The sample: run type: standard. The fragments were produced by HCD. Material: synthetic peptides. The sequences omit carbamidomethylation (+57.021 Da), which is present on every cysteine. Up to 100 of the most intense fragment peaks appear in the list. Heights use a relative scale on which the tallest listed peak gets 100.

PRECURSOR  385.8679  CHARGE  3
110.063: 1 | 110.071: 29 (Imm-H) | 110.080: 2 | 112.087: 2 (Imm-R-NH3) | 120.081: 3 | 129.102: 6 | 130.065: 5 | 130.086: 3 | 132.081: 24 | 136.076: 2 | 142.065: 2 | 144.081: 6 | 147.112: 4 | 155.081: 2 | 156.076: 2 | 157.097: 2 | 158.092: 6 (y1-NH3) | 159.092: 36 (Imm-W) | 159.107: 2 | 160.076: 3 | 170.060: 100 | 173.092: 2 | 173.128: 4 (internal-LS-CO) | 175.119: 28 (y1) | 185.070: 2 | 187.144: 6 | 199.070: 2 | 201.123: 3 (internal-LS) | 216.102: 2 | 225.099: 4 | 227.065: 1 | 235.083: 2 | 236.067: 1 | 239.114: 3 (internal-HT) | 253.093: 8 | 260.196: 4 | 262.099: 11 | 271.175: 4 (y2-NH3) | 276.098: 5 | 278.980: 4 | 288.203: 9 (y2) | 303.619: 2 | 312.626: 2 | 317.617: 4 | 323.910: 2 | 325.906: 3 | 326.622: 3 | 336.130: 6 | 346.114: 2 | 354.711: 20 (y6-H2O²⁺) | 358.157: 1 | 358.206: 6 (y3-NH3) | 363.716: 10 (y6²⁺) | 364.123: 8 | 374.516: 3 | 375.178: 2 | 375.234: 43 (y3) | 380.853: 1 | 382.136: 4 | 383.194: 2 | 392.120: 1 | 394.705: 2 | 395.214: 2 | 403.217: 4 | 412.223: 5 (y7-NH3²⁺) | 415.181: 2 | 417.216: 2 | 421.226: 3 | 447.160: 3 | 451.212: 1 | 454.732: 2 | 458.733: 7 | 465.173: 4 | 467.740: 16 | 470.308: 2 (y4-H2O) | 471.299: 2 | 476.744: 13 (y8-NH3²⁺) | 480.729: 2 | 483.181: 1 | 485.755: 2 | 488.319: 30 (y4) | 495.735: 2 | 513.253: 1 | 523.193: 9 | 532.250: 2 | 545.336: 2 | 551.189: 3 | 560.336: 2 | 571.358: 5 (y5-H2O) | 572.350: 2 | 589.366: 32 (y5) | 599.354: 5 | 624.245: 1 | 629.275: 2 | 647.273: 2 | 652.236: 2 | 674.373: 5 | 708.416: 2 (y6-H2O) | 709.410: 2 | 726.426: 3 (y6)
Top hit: WENHTLSLR (0.99)
Modified residues: none
Chemical formula: C51H78N16O15
Calculated monoisotopic mass: 1154.5833 Da
Precursor mass error: -1.2 ppm
Intensity explained: 45%
Backbone bonds with an ion: 6 of 8
Measured neutral mass: 1154.582 Da